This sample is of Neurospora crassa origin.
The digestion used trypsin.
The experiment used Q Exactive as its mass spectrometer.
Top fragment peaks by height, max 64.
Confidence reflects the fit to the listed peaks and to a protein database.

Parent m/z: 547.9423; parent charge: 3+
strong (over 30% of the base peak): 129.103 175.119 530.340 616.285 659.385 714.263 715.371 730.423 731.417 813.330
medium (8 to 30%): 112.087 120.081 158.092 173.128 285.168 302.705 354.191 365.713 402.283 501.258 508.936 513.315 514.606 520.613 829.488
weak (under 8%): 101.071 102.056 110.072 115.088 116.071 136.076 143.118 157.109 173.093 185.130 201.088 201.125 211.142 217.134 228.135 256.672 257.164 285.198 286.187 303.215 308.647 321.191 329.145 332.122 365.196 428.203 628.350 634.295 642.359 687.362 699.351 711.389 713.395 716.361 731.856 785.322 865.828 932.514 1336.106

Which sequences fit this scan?
RQS(ph)FDVVAEQVKR - near certain, 99%

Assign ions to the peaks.
imm(Q) 101.071
imm(E) 102.056
imm(R-NH3) 112.087
imm(F) 120.081
y1-H2O 157.109
y1-NH3 158.092
internal AE-CO 173.093
y1 175.119
internal AE 201.088
internal QV 228.135
y4-NH3++ 257.164
b2 285.168
y2-NH3 286.187
y2 303.215
b5-H3PO4++ 308.647
y5-H2O++ 321.191
internal AEQ 329.145
b3-H3PO4 354.191
y6++ 365.713
y3 402.283
b4-H3PO4 501.258
y4-NH3 513.315
y4 530.340
b5-H3PO4 616.285
y5-NH3 642.359
y5 659.385
y6-NH3 713.395
b5 714.263
y6 730.423
b6 813.330
y7 829.488

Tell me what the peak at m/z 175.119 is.
The ion y1 accounts for m/z 175.119: the last residue (R), charge 1+.